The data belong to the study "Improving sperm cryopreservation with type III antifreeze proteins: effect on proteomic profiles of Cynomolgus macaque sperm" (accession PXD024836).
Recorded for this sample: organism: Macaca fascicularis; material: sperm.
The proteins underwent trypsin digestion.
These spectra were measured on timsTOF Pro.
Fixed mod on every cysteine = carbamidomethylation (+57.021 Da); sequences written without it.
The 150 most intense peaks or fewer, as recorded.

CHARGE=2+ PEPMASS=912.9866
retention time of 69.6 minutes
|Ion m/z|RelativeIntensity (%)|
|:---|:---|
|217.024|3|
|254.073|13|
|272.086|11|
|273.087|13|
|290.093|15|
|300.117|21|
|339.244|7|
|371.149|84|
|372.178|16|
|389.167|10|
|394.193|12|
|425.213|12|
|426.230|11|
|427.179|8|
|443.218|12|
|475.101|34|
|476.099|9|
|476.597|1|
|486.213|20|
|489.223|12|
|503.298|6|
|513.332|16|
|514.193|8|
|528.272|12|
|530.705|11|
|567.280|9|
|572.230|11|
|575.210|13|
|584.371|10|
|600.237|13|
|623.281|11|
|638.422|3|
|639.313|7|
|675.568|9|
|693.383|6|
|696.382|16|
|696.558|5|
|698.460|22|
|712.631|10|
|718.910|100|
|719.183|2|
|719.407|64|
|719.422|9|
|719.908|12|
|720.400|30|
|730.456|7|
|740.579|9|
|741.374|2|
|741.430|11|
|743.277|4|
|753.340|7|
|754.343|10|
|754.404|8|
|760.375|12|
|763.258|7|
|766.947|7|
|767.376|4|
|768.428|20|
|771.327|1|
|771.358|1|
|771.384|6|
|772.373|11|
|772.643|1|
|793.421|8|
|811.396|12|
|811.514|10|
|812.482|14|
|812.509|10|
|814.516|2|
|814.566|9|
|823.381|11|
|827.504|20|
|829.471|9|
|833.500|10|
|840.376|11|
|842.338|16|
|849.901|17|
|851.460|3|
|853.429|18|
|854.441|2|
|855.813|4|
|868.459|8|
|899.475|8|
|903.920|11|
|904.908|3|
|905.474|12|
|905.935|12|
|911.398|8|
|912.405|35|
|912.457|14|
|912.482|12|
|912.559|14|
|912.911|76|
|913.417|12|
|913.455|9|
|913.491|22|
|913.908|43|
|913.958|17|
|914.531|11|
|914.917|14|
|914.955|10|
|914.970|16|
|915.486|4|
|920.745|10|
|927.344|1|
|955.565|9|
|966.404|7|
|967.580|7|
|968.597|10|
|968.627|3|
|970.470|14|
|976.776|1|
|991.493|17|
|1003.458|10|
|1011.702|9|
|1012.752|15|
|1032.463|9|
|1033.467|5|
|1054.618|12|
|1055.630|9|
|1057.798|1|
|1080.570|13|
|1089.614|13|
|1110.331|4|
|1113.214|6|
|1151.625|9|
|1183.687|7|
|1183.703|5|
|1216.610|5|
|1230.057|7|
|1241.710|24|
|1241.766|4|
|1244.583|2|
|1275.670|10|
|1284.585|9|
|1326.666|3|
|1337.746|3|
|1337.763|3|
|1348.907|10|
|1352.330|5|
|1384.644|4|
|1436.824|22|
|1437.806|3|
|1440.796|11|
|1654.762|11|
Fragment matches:
- y5+, 513.332
- y6+ +A, 584.371
- y8+ +NI, 811.514
- y10+ +GV, 967.580
- y11+ +S, 1054.618
- y14+ +PVW, 1436.824
- y14++, 718.910
- b3+ +DSS, 290.093
- b4+ +V, 389.167
- b5+ +P, 486.213
- b7+ +VW, 771.358
- b3-H2O+, 272.086
- b4-H2O+, 371.149
- b6-H2O+, 567.280
- b7-H2O+, 753.340
- b8-H2O+, 840.376
- y14++ isotope, 719.407
- y14++ 2nd isotope, 719.908
- y11+ isotope, 1055.630
Leading candidate: DSSVPVWSGVNIAGVPLK (strong)
PTMs: none
Calculated mass: 1823.9781 Da
Explained intensity: 24%
Bonds covered: 8 of 17
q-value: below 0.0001
Termini: one end was not made by the enzyme